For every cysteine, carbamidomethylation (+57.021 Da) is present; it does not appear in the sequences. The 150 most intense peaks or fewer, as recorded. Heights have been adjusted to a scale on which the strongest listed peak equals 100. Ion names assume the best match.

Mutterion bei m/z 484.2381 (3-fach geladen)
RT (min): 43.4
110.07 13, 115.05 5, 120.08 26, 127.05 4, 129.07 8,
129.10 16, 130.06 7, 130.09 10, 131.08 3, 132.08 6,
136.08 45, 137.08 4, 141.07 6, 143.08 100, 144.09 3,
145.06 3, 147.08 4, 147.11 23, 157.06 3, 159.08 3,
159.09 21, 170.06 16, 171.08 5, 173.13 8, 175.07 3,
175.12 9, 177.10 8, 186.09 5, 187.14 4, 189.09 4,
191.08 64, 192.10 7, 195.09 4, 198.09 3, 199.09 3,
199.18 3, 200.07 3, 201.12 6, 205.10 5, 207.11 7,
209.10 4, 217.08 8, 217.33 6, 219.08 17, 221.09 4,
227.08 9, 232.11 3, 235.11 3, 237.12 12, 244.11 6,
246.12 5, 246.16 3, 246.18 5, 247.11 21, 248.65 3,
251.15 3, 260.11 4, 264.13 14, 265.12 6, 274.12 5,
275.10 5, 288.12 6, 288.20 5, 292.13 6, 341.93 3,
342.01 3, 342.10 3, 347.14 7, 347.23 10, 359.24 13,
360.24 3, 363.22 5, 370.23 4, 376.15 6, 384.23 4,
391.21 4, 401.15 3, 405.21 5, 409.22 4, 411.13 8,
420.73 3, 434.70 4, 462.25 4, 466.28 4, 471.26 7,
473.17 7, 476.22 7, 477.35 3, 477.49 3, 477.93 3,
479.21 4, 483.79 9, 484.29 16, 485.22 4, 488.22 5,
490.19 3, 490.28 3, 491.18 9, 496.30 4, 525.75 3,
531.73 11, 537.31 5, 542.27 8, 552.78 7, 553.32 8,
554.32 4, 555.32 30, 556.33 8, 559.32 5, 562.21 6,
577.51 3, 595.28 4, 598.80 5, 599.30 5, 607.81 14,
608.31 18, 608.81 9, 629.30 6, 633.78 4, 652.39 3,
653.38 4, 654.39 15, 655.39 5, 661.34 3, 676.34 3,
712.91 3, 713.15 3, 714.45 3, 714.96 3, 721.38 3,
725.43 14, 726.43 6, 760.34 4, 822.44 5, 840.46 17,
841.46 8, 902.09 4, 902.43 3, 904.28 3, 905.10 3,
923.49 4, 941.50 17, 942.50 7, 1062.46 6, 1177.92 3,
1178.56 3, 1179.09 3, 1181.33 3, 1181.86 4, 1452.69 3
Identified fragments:
147.11	y1
246.18	y2
347.23	y3
555.32	y5
654.39	y6
725.43	y7
363.22	y7²⁺
840.46	y8
420.73	y8²⁺
941.50	y9
471.26	y9²⁺
552.78	y10²⁺
219.08	b2
347.14	b3
129.10	y1-H2O
130.09	y1-NH3
466.28	y4-H2O
537.31	y5-H2O
822.44	y8-H2O
923.49	y9-H2O
462.25	y9-H2O²⁺
607.81	y11-H2O²⁺
608.31	y11-NH3²⁺
191.08	a2
288.12	internal-TDA
409.22	internal-VAHT
110.07	H immonium
136.08	Y immonium
137.08	Y immonium M+1
556.33	y5 M+1
608.81	y11-NH3²⁺ M+1
655.39	y6 M+1
726.43	y7 M+1
841.46	y8 M+1
942.50	y9 M+1
Rank 1: SMQYTDAVAHTVK
Certainty: 99%
Chemical formula: C62H99N17O21S; Theoretical neutral mass: 1449.6922 Da; Error: +0.2 ppm; Explained intensity: 37%; Cleavages seen: 10 of 12; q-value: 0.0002; Order taken from the database: S1-M2, A9-H10
Probable second peptide in the scan: WGFSGGTMSHGNSK/3 at m/z 484.88, with b2 244.11, y4 405.21, y5 542.27, y6 629.30, y7 760.34, y11 1062.46

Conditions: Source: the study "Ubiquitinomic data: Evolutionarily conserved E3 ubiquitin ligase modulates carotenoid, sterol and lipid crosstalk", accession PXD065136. The specimen is from Phaffia rhodozyma. The sample: strain: CBS 6938; material: cells; time: 12 h culture; extract: K-ε-GG ubiquitin remnant peptide enrichment. Proteolytic enzyme: trypsin. Acquisition details: instrument Q Exactive HF-X, fragmentation HCD.